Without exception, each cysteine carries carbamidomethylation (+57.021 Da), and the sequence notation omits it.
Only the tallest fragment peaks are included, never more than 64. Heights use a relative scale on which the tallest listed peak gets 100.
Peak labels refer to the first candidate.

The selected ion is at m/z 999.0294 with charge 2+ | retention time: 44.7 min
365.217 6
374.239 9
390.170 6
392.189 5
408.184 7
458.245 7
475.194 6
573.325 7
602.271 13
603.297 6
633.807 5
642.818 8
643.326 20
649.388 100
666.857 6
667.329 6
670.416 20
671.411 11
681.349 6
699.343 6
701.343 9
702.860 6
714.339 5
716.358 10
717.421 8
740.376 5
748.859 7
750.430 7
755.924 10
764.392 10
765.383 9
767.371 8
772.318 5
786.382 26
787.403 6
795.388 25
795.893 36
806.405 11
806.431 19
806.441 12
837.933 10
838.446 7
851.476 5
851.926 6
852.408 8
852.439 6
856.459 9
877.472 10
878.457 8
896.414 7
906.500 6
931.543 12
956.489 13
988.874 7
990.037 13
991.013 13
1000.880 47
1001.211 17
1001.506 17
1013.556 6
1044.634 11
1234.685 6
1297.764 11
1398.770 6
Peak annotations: 990.037 is precursor-H2O^2 | 764.392 is b7 | 877.472 is b8 | 856.459 is y14^2
Sequence: EGVTTLYLDKLAEEFIR
Confidence in the match: about even
Next best: n/a
Precursor neutral mass: 1996.044 Da

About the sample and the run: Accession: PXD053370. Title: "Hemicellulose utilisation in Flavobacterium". Sample origin: Flavobacterium sp. F52. Sample details: strain: DSM2064 (UW101); material: whole cells; medium: minimal A medium with glucose. Proteins were cut into peptides with trypsin. What were the spectra measured on? Orbitrap Fusion.